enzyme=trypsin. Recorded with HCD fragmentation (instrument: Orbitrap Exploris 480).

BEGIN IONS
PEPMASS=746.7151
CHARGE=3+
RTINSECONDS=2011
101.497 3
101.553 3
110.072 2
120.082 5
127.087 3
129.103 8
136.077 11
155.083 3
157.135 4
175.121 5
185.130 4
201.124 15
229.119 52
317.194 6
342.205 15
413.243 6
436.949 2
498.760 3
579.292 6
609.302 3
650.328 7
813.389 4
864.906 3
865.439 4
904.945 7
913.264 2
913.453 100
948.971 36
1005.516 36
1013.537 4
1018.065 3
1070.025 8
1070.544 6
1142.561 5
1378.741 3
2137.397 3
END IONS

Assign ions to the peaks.
175.121 y1, 317.194 y3, 579.292 y5, 650.328 y6, 813.389 y7, 1142.561 y10, 913.453 y16^2+, 948.971 y17^2+, 1005.516 y18^2+, 1070.025 y19^2+, 229.119 b2, 342.205 b3, 413.243 b4, 904.945 y16-17^2+, 201.124 a2, 127.087 internal PG-28, 155.083 internal PG, 157.135 internal IA-28, 185.130 internal IA, 120.082 Imm-F, 136.077 Imm-Y

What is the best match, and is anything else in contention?
* VEIAPGFRPEEVTYAFDAAR, almost certain

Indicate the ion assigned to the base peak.
The peak at m/z 913.453 comes from y16^2+, that is, the last 16 residues (PGFRPEEVTYAFDAAR), charge 2+.

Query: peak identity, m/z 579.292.
The peak at m/z 579.292 comes from y5, that is, the last 5 residues (FDAAR), charge 1+.

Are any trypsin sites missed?
None present.

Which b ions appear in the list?
b2, b3 and b4.